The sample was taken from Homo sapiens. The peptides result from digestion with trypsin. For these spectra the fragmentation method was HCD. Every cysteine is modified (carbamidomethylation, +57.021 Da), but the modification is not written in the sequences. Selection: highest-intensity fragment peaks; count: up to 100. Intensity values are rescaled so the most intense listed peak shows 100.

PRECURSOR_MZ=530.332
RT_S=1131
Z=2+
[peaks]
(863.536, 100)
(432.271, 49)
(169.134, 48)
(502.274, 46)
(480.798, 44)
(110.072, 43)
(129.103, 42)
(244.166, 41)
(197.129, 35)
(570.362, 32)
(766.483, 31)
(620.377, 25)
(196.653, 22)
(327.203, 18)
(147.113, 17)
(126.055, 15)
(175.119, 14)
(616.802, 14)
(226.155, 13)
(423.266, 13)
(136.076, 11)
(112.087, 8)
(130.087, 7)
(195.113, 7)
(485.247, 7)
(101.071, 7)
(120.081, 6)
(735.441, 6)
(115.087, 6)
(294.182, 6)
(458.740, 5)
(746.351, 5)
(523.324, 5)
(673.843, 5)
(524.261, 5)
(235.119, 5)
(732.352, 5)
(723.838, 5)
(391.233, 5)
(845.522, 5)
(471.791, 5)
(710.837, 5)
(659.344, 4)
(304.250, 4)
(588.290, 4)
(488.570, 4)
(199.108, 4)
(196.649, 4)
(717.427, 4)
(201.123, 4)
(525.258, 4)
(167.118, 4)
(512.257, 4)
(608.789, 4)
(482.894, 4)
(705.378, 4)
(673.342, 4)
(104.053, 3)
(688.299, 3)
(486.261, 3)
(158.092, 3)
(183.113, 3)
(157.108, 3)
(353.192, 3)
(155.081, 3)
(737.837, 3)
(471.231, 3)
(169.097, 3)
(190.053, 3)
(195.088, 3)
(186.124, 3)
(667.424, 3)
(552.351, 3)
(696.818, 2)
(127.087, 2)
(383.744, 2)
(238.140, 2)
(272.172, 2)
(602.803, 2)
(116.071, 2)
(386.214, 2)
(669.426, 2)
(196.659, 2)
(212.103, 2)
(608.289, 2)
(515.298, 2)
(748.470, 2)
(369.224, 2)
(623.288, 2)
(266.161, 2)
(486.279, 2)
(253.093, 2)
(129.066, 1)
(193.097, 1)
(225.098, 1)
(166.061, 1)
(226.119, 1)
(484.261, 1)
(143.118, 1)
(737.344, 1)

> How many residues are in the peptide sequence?
10 residues in total.

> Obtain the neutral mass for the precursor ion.
A neutral mass of 1058.649 Da follows from (m/z − 1.00728) × 2.

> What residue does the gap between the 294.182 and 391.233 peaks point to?
With a residue mass of 97.053, proline (P) matches the gap of 97.051.

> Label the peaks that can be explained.
147.113 is y1 +K, 244.166 is y2 +P, 570.362 is y5 +PTK, 669.426 is y6 +V, 766.483 is y7 +P, 383.744 is y7^2+, 863.536 is y8 +P, 432.271 is y8^2+, 480.798 is y9^2+ +P, 197.129 is b2 +VP, 294.182 is b3 +P, 391.233 is b4 +P, 129.103 is y1-18, 130.087 is y1-17, 226.155 is y2-18, 552.351 is y5-18, 748.470 is y7-18, 845.522 is y8-18, 423.266 is y8-18^2+, 471.791 is y9-18^2+, 169.134 is a2, 167.118 is int PP-28, 195.113 is int PP, 199.108 is int PT, 327.203 is int PTK, 523.324 is int PVPTK, 620.377 is int PPVPTK

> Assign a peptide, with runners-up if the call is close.
VPPPVPTKPK
Probability correct: 99%

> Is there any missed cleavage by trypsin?
Count: 0.

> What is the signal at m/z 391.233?
m/z 391.233 represents b4, namely the first 4 residues (VPPP), charge 1+.